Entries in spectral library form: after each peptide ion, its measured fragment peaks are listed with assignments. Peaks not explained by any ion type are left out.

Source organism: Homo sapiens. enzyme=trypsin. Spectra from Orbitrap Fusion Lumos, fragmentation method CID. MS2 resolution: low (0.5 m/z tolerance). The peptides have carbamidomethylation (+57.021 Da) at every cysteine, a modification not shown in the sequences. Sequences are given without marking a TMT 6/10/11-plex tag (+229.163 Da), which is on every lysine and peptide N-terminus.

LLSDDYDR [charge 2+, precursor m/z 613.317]
175.07, int 7 = y1
315.22, int 4 = a1
343.21, int 11 = b1
436.14, int 3 = y3-NH3
453.18, int 79 = y3
453.99, int 2 = y3 isotope
456.26, int 12 = b2
543.41, int 4 = b3
550.21, int 3 = y4-H2O
551.24, int 4 = y4-NH3
568.17, int 46 = y4
569.08, int 6 = y4 isotope
604.32, int 25 = prec-H2O(2+)
658.36, int 57 = b4
770.22, int 10 = y6
773.39, int 100 = b5
774.46, int 4 = b5 isotope
883.38, int 16 = y7
936.51, int 12 = b6
1051.45, int 53 = b7
1052.47, int 3 = b7 isotope
Match confidence: firm, 99%

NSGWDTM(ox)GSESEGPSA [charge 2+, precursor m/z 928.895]
274.09, int 4 = y3
313.10, int 3 = y4-H2O
331.09, int 20 = y4
344.17, int 4 = b1
529.17, int 4 = y6-H2O
547.13, int 22 = y6
646.40, int 3 = a4
658.16, int 4 = y7-H2O
674.34, int 14 = b4
676.23, int 6 = y7
789.30, int 9 = b5
802.20, int 5 = y9-H2O
820.39, int 15 = y9
890.37, int 11 = b6
919.94, int 13 = prec-H2O(2+)
967.36, int 8 = y10
1037.45, int 21 = b7
1068.44, int 9 = y11
1094.53, int 5 = b8
1165.40, int 3 = y12-H2O
1181.40, int 12 = b9
1183.46, int 9 = y12
1310.52, int 42 = b10
1369.40, int 3 = y13
1379.65, int 5 = b11-H2O
1397.50, int 21 = b11
1495.60, int 2 = y15-H2O
1508.56, int 7 = b12-H2O
1513.54, int 4 = y15
1526.56, int 100 = b12
1565.52, int 4 = b13-H2O
1583.54, int 36 = b13
1584.42, int 3 = b13 isotope
Match confidence: firm, 99%